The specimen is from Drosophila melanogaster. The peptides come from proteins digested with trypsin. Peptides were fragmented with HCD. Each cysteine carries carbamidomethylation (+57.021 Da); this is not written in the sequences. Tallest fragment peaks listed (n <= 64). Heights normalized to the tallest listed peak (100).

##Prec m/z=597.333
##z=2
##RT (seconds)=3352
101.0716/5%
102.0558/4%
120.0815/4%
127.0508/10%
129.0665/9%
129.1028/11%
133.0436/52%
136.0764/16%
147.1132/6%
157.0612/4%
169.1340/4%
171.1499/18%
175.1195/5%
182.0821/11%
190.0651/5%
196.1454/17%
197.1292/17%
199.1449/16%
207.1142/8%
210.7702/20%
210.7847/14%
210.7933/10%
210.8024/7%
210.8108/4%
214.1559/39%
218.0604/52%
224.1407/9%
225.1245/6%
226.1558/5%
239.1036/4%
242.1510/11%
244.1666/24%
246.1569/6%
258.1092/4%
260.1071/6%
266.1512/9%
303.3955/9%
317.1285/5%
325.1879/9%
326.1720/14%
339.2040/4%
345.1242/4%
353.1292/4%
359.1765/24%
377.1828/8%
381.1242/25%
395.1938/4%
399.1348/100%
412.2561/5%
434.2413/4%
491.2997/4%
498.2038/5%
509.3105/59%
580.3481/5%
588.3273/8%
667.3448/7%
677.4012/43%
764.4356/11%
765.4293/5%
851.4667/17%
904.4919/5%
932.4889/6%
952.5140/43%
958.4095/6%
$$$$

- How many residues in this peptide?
  Its length is 12 residues.

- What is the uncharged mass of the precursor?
  1192.651 Da [(m/z − 1.00728) × 2].

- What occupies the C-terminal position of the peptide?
  Lysine, written K.

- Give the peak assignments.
    147.11 y1 +K
  244.17 y2 +P
  412.26 y4 +PA
  509.31 y5 +P
  580.35 y6 +A
  677.40 y7 +P
  339.20 y7(2+)
  764.44 y8 +S
  851.47 y9 +S
  952.51 y10 +T
  242.15 b2 +QI
  129.10 y1-18
  226.16 y2-18
  224.14 b2-18
  225.12 b2-17
  325.19 b3-18
  326.17 b3-17
  667.34 b7-18
  932.49 b10-18
  101.07 a1
  214.16 a2
  588.33 prec-18(2+)
  266.15 PAP internal
  434.24 PAPPA internal

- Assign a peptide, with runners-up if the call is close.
  QITSSPAPPAPK (confidence 99%)

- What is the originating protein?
  Small ribosomal subunit protein mS23 (mRpS23, Q8IP62), residues 161 to 172.

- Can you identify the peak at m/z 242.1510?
  m/z 242.1510 is b2: the first 2 residues (QI), charge 1+.